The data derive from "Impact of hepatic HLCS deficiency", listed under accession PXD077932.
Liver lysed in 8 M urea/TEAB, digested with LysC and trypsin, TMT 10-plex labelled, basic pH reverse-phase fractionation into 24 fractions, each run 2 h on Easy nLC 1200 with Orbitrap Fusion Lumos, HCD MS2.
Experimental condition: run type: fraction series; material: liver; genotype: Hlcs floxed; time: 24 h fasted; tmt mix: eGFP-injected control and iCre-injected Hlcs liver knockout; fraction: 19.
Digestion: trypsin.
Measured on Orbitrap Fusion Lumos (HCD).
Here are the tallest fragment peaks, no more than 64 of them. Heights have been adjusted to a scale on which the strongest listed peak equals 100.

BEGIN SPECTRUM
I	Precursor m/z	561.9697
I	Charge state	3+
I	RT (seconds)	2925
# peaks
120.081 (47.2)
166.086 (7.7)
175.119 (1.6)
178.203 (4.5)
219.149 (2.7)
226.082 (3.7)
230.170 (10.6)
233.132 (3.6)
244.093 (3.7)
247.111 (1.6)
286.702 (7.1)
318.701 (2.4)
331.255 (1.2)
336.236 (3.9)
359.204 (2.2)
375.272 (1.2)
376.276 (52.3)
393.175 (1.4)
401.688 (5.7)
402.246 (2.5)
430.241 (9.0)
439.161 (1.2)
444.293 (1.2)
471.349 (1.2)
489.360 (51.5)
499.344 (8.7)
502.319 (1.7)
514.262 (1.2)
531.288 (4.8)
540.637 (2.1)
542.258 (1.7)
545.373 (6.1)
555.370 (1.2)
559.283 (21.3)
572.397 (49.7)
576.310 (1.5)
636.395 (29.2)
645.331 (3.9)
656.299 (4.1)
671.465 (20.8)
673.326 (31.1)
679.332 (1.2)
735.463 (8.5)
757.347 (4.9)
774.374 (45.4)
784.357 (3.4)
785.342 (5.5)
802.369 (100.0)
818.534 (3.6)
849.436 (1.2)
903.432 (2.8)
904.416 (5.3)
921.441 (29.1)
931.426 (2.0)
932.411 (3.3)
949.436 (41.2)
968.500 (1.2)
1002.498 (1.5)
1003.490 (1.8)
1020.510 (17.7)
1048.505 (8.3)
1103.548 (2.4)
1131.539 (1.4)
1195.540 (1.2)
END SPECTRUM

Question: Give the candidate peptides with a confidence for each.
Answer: {"RTTAENEFVM[Oxidation]LK[TMT6plex]": "99%"}

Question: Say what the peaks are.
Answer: 802.37 (b7), 376.28 (y1), 489.36 (y2), 572.40 (y3-CH4SO), 120.08 (Imm-F), 774.37 (a7), 949.44 (b8), 673.33 (b6), 636.40 (y3), 921.44 (a8), 559.28 (b5), 671.47 (y4-CH4SO), 1020.51 (a9), 230.17 (cleaved tag), 430.24 (b4), 735.46 (y4), 1048.51 (b9), 286.70 (y3-CH4SO^2), 401.69 (b7^2), 785.34 (b7-NH3), 531.29 (a5), 656.30 (b6-NH3), 645.33 (a6), 244.09 (internal-EN), 226.08 (internal-EN-H2O), 818.53 (y5-CH4SO), 784.36 (b7-H2O), 932.41 (b8-NH3), 402.25 (a4), 318.70 (y3^2), 359.20 (b3), 540.64 (parent-CH4SO^3), 931.43 (b8-H2O), 542.26 (b5-NH3), 247.11 (internal-VM[Oxidation]), 1131.54 (b10-CH4SO), 393.18 (b7-NH3^2), 471.35 (y2-H2O), 1195.54 (b10)

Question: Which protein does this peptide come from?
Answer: Keratin, type II cytoskeletal 5 (Krt5, Q922U2), residues 259 to 270 (other genes whose proteins hold it: 1).

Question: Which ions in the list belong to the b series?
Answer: b3, b4, b5, b6, b7, b8, b9 and b10.

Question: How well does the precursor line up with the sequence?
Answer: The deviation from the calculated m/z of 561.9694 is +0.5 ppm.